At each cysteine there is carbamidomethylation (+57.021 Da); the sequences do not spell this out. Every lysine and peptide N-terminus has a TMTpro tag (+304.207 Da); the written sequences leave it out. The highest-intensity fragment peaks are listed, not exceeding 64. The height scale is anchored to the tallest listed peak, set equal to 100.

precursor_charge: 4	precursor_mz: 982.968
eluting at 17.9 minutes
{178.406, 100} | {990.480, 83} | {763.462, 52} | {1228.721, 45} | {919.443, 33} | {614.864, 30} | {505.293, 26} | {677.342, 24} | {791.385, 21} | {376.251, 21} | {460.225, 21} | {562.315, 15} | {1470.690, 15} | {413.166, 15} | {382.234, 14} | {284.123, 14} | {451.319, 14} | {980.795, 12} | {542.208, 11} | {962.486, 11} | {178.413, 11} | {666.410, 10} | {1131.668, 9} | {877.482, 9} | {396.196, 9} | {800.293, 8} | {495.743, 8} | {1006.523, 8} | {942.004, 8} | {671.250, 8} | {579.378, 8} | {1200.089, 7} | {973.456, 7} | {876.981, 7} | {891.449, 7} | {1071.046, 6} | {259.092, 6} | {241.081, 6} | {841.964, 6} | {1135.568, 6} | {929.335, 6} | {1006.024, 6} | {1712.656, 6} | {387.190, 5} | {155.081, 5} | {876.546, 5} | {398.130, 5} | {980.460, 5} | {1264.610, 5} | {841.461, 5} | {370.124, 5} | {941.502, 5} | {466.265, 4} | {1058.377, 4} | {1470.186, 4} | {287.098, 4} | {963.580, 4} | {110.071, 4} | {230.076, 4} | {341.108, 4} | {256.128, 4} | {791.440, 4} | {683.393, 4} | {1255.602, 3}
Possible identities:
#1 AEGN(+0.98)NQAPGEEEEEEEEATNTHPPASLPSQK - secure, 98%
Chemical formula: C151[13C]14H256N40[15N]4O66; Monoisotopic mass: 3927.8379 Da; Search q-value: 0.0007; Protein: Chromogranin-A (CHGA, P10645); Precursor neutral mass: 3927.843 Da; Order not fixed by the main ion series: P8-E15, T19-T21, P24-A25
Peak labels: 110.071 = immonium H, 155.081 = int(PG), 230.076 = int(N(+0.98)N), 241.081 = int(EE-H2O), 256.128 = int(PAS), 259.092 = int(EE), 284.123 = int(PGE), 287.098 = int(GN(+0.98)N), 376.251 = b1, 382.234 = y4^2+, 413.166 = int(PGEE), 451.319 = y1, 466.265 = int(PPASL), 505.293 = b2, 542.208 = int(PGEEE), 562.315 = b3, 579.378 = y2, 614.864 = y9^2+, 666.410 = y3, 671.250 = int(PGEEEE), 677.342 = b4, 683.393 = y10^2+, 763.462 = y4, 791.385 = b5, 841.461 = y13^2+, 841.964 = y13^2+ 13C, 876.546 = y5, 876.981 = y14^2+, 877.482 = y14^2+ 13C, 891.449 = a6, 919.443 = b6, 941.502 = y15^2+, 942.004 = y15^2+ 13C, 962.486 = a7, 963.580 = y6, 973.456 = b7-NH3, 980.460 = y24^3+, 980.795 = y24^3+ 13C, 990.480 = b7, 1006.024 = y16^2+, 1006.523 = y16^2+ 13C, 1131.668 = y8, 1228.721 = y9, 1470.186 = y24^2+, 1470.690 = y24^2+ 13C

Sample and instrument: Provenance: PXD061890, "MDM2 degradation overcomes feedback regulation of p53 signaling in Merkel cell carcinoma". The specimen is from Homo sapiens. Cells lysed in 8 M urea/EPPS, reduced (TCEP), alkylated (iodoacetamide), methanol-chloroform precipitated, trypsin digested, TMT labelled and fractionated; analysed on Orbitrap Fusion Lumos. Protease for the digest: trypsin. Fragment spectra were generated by HCD and measured on Orbitrap Fusion Lumos.